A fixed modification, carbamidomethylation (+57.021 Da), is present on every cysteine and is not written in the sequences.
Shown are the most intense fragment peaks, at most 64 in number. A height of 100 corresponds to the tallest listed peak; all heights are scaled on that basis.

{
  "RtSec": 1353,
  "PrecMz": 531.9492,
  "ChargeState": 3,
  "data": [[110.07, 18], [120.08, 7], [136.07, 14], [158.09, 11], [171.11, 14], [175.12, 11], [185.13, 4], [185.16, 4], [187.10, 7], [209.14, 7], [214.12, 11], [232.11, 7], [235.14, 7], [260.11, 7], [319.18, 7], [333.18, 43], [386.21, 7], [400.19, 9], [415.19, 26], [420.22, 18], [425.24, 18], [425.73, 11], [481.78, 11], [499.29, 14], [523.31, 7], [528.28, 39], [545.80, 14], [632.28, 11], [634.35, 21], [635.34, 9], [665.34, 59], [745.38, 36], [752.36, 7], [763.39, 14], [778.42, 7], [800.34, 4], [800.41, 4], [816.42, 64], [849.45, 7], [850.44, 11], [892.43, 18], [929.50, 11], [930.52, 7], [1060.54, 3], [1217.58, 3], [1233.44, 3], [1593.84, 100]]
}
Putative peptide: REELHIALQEAER
Estimated confidence: 0.99
Other contenders: none found
Mods: none | Monoisotopic mass: 1592.8271 Da | Precursor error: -0.8 ppm | Share of listed intensity explained: 64% | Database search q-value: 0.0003 | From protein: Chaperone protein ClpB1 (LOC101489671, A0A1S2YRA1) | Taxon: Cicer arietinum | Stretches of unproven order: R1-E3, E10-E12
What each peak is: {"imm. H": 110.07, "y1-NH3": 158.09, "y1": 175.12, "internal-IA": 185.13, "b5++": 333.18, "b3": 415.19, "b7++": 425.24, "b8++": 481.78, "b4": 528.28, "b9++": 545.80, "b5": 665.34, "y6": 745.38, "b6": 778.42, "y7": 816.42, "b7": 849.45, "y8": 929.50, "precursor": 1593.84}

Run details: Origin (species): Cicer arietinum. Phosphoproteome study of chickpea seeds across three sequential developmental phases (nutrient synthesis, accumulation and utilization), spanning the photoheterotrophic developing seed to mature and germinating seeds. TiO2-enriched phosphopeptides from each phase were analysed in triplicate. The digest was prepared with trypsin. These spectra were measured on TripleTOF 6600.